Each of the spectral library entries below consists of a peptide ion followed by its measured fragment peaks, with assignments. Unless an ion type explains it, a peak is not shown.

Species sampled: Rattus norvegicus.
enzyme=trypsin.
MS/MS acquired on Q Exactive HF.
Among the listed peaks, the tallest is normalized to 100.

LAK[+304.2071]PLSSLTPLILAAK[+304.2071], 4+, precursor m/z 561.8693
Mz 115.087, int 9, assignment internal-AA-CO;
Mz 143.082, int 4, assignment internal-AA;
Mz 157.134, int 14, assignment a2;
Mz 183.149, int 24, assignment internal-PL-CO;
Mz 185.128, int 15, assignment b2;
Mz 211.144, int 25, assignment internal-PL;
Mz 298.176, int 8, assignment internal-PLS;
Mz 305.215, int 21, assignment tag ion;
Mz 312.192, int 6, assignment internal-LTP;
Mz 324.228, int 9, assignment internal-PLI;
Mz 385.208, int 4, assignment internal-PLSS;
Mz 451.320, int 75, assignment y1;
Mz 498.292, int 11, assignment internal-PLSSL;
Mz 504.347, int 16, assignment y2-H2O;
Mz 522.357, int 100, assignment y2;
Mz 593.394, int 73, assignment y3;
Mz 599.340, int 13, assignment internal-PLSSLT;
Mz 617.431, int 50, assignment b3;
Mz 706.479, int 25, assignment y4;
Mz 714.487, int 10, assignment b4;
Mz 827.567, int 18, assignment b5;
Mz 914.600, int 8, assignment b6;
Mz 983.621, int 6, assignment b7-H2O;
Mz 1001.632, int 13, assignment b7;
Mz 1096.705, int 8, assignment b8-H2O;
Mz 1114.716, int 18, assignment b8;
Mz 1197.753, int 27, assignment b9-H2O;
Mz 1215.764, int 62, assignment b9;
Mz 1294.806, int 11, assignment b10-H2O;
Mz 1312.817, int 31, assignment b10;
Mz 1407.892, int 9, assignment b11-H2O;
Mz 1425.901, int 19, assignment b11;
Mz 1538.986, int 6, assignment b12
Match probability: 99%

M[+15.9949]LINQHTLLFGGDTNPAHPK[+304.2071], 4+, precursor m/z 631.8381
Mz 110.071, int 88, assignment imm H;
Mz 120.081, int 25, assignment imm F;
Mz 233.132, int 21, assignment a2;
Mz 261.127, int 7, assignment b2;
Mz 305.215, int 10, assignment tag ion;
Mz 374.211, int 5, assignment b3;
Mz 451.320, int 26, assignment y1;
Mz 548.373, int 100, assignment y2;
Mz 685.432, int 15, assignment y3;
Mz 779.415, int 8, assignment y12++;
Mz 790.421, int 6, assignment b7-CH4SO;
Mz 853.521, int 19, assignment y5;
Mz 854.418, int 10, assignment b7;
Mz 967.497, int 5, assignment b8;
Mz 1068.614, int 4, assignment y7;
Mz 1240.659, int 5, assignment y9;
Mz 1297.683, int 19, assignment y10;
Mz 1444.751, int 17, assignment y11
Match probability: 99%

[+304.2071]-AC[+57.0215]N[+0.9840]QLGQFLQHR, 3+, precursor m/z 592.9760
Mz 110.071, int 24, assignment imm H;
Mz 120.081, int 51, assignment imm F;
Mz 158.092, int 19, assignment y1-NH3;
Mz 175.119, int 26, assignment y1;
Mz 186.087, int 18, assignment internal-GQ;
Mz 244.093, int 11, assignment internal-N[+0.9840]Q;
Mz 295.152, int 7, assignment y2-NH3;
Mz 305.215, int 16, assignment tag ion;
Mz 312.178, int 16, assignment y2;
Mz 333.156, int 14, assignment internal-GQF;
Mz 348.257, int 5, assignment a1;
Mz 376.252, int 49, assignment b1;
Mz 404.124, int 3, assignment internal-C[+57.0215]N[+0.9840]Q;
Mz 423.211, int 5, assignment y3-NH3;
Mz 440.237, int 22, assignment y3;
Mz 508.287, int 7, assignment a2;
Mz 536.283, int 60, assignment b2;
Mz 553.321, int 31, assignment y4;
Mz 651.310, int 42, assignment b3;
Mz 683.363, int 7, assignment y5-NH3;
Mz 700.389, int 51, assignment y5;
Mz 751.373, int 11, assignment a4;
Mz 779.368, int 85, assignment b4;
Mz 811.421, int 15, assignment y6-NH3;
Mz 828.448, int 24, assignment y6;
Mz 868.443, int 28, assignment y7-NH3;
Mz 885.469, int 100, assignment y7;
Mz 892.452, int 10, assignment b5;
Mz 949.473, int 9, assignment b6;
Mz 981.527, int 8, assignment y8-NH3;
Mz 998.555, int 44, assignment y8;
Mz 1077.532, int 5, assignment b7;
Mz 1109.588, int 4, assignment y9-NH3;
Mz 1126.614, int 4, assignment y9;
Mz 1241.637, int 3, assignment y10
Match probability: 99%

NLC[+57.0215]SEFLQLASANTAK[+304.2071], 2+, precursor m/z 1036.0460
Mz 120.081, int 25, assignment imm F;
Mz 200.139, int 19, assignment a2;
Mz 228.134, int 20, assignment b2;
Mz 242.150, int 7, assignment internal-LQ;
Mz 248.070, int 8, assignment internal-C[+57.0215]S;
Mz 305.215, int 21, assignment tag ion;
Mz 359.102, int 14, assignment internal-C[+57.0215]SE-H2O;
Mz 364.150, int 8, assignment internal-SEF;
Mz 377.113, int 17, assignment internal-C[+57.0215]SE;
Mz 388.165, int 23, assignment b3;
Mz 451.320, int 97, assignment y1;
Mz 522.357, int 77, assignment y2;
Mz 524.182, int 11, assignment internal-C[+57.0215]SEF;
Mz 586.230, int 13, assignment b5-H2O;
Mz 587.213, int 7, assignment b5-NH3;
Mz 604.240, int 12, assignment b5;
Mz 623.405, int 36, assignment y3;
Mz 720.422, int 7, assignment y4-NH3;
Mz 734.283, int 12, assignment b6-NH3;
Mz 737.448, int 51, assignment y4;
Mz 751.309, int 18, assignment b6;
Mz 808.485, int 42, assignment y5;
Mz 847.366, int 10, assignment b7-NH3;
Mz 864.392, int 11, assignment b7;
Mz 877.506, int 8, assignment y6-H2O;
Mz 878.491, int 7, assignment y6-NH3;
Mz 895.517, int 94, assignment y6;
Mz 948.544, int 11, assignment y7-H2O;
Mz 949.529, int 7, assignment y7-NH3;
Mz 966.555, int 100, assignment y7;
Mz 992.447, int 6, assignment b8;
Mz 1079.639, int 61, assignment y8;
Mz 1105.529, int 7, assignment b9;
Mz 1189.690, int 10, assignment y9-H2O;
Mz 1190.673, int 19, assignment y9-NH3;
Mz 1320.783, int 23, assignment y10;
Mz 1467.853, int 9, assignment y11
Match probability: 99%